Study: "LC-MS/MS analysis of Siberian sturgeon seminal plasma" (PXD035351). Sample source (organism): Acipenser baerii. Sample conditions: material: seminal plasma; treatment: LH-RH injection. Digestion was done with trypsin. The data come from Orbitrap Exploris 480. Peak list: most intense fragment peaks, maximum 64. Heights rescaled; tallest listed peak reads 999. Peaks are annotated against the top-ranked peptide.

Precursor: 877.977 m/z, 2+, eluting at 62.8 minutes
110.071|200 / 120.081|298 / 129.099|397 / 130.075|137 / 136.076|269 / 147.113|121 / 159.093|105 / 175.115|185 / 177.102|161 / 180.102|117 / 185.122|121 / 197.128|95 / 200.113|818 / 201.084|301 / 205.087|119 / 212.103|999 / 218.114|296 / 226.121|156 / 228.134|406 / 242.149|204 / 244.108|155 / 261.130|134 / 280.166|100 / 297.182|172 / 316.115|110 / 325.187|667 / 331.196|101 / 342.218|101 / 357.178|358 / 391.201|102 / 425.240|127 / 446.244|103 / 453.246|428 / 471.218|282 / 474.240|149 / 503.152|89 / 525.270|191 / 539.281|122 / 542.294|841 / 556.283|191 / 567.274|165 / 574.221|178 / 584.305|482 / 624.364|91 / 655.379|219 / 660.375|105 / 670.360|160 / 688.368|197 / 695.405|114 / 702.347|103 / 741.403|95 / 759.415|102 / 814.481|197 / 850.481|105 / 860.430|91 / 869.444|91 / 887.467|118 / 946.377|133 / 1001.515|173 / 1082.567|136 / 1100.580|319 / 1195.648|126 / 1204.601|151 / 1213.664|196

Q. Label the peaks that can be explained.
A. y2 218.11, y3 331.20, y5 542.29, y6 655.38, b2 261.13, b5 474.24, b7 688.37, b8 759.42, b9 887.47, b11 1001.52, b12 1100.58, b13 1213.66, y2-NH3 201.08, y5-NH3 525.27, b2-CH4SO 197.13, b7-H2O 670.36, b8-CH4SO 695.41, b8-H2O 741.40, b12-H2O 1082.57, b13-H2O 1195.65, a5 446.24, a7 660.38, internal LPN 325.19, internal PNIQ 453.25

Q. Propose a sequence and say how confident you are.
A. LM[+15.9949]GGVTIAQGGVLPNIQA
Confidence: 99%

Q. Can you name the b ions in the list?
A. b2, b5, b7, b8, b9, b11, b12 and b13.

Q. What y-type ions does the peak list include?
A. y2, y3, y5 and y6.